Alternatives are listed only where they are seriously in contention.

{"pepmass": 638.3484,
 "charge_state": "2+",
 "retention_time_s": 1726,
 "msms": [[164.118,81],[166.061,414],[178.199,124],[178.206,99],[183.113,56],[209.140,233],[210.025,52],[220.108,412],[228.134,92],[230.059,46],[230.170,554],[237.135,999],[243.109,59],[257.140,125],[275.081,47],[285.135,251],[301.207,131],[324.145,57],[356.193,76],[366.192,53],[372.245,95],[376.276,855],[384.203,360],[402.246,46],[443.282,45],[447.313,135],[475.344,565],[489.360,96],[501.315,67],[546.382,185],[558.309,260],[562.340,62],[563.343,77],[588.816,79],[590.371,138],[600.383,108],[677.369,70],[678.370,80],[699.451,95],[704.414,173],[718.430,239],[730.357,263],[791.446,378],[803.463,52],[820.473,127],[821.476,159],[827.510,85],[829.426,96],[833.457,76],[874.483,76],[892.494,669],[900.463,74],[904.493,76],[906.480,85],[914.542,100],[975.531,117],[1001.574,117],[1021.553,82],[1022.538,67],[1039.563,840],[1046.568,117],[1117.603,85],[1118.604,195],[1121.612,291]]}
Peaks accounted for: 209.140 is a2; 230.170 is whole tag; 237.135 is b2; 257.140 is internal HF-CO; 285.135 is internal HF; 366.192 is b3-H2O; 376.276 is y1; 384.203 is b3; 475.344 is y2; 588.816 is y8^2; 590.371 is y3; 704.414 is y4; 791.446 is y5; 874.483 is y6-H2O; 892.494 is y6; 1021.553 is y7-H2O; 1022.538 is y7-NH3; 1039.563 is y7
Suggested sequence: VHFTSNDVK[TMT6plex]
Estimated probability: 0.99
PTMs: a TMT 6/10/11-plex tag on K9 | Chemical formula: C54[13C]4H91N14[15N]O17 | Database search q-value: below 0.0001 | Protein match: Coxsackievirus and adenovirus receptor homolog (Cxadr, P97792) | Protein's organism: Mus musculus | Neutral mass: 1274.682 Da | Residues whose order the peaks leave open: none

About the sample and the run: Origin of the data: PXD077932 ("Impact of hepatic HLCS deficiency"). The sample analysed here came from Mus musculus. Recorded for this sample: run type: fraction series; material: liver; genotype: Hlcs floxed; time: 24 h fasted; tmt mix: eGFP-injected control and iCre-injected Hlcs liver knockout; fraction: 20. The enzyme used for digestion was trypsin. These are HCD spectra acquired on Orbitrap Fusion Lumos.